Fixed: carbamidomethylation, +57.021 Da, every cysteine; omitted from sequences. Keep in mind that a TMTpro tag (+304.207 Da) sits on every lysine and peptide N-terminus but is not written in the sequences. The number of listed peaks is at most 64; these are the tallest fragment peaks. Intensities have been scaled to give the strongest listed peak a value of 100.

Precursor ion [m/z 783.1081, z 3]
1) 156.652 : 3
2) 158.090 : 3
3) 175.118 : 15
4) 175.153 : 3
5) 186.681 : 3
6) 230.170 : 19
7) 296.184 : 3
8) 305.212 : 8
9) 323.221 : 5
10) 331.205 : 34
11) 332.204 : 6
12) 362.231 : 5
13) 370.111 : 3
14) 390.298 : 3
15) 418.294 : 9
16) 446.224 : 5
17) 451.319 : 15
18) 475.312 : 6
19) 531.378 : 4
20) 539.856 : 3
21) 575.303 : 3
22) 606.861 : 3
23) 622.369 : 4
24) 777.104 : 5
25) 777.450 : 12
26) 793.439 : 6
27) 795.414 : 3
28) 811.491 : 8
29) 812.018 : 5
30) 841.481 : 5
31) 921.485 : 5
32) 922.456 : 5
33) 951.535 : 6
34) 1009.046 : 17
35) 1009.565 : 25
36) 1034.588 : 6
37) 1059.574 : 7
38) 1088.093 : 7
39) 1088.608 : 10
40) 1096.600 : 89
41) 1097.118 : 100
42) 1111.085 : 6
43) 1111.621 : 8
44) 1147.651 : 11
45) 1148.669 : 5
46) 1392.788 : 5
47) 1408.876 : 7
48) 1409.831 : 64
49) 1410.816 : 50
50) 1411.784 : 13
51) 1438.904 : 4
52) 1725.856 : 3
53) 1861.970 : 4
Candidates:
1. GIFNGFSVTLKEDGVR (90%)
Elemental formula: C94[13C]14H173N23[15N]4O30
Error: -7.2 ppm
Explained intensity: 16%
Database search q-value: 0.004
Neutral mass: 2346.302 Da
Order not fixed by the main ion series: N4-G5, F6-E12, G14-V15
Labelled peaks:
- 175.12: y1
- 331.21: y3
- 446.22: y4
- 362.23: b1
- 475.31: b2
- 622.37: b3
- 793.44: b5
- 951.54: b12 2+
- 1009.05: b13 2+
- 158.09: y1-NH3
- 777.10: precursor-H2O 3+

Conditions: Species listed for the study: Homo sapiens and Bos taurus. Recorded for this sample: strain: Expi293; material: cell line tryptic peptides; treatment: Tris quench. Proteolysis: trypsin. MS2 spectra: HCD, acquired on Orbitrap Ascend.